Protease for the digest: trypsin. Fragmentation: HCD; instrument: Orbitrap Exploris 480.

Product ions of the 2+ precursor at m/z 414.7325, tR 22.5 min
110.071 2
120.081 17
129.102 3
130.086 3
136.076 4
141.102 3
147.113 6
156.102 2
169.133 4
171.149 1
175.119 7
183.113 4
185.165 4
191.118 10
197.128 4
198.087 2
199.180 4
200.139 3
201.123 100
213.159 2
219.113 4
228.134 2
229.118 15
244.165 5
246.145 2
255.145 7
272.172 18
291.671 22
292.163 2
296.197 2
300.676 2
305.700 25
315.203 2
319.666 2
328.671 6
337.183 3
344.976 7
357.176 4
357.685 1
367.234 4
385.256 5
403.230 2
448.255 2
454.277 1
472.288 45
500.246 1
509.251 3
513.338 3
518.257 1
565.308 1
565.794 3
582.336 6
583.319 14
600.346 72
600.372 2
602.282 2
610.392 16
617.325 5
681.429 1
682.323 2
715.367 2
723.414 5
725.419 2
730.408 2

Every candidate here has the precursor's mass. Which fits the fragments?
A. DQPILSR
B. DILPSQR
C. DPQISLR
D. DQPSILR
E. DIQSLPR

Option E. The number of matched b and y ions is 1 for A, 4 for B, 1 for C, 1 for D and 8 for E.

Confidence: high, 99%
Fragment matches: 175.119 -> y1 | 201.123 -> a2 | 228.134 -> y4-17^2 | 229.118 -> b2 | 255.145 -> y2-17 | 272.172 -> y2 | 291.671 -> y5-18^2 | 292.163 -> y5-17^2 | 300.676 -> y5^2 | 357.176 -> b3 | 385.256 -> y3 | 454.277 -> y4-18 | 472.288 -> y4 | 582.336 -> y5-18 | 583.319 -> y5-17 | 600.346 -> y5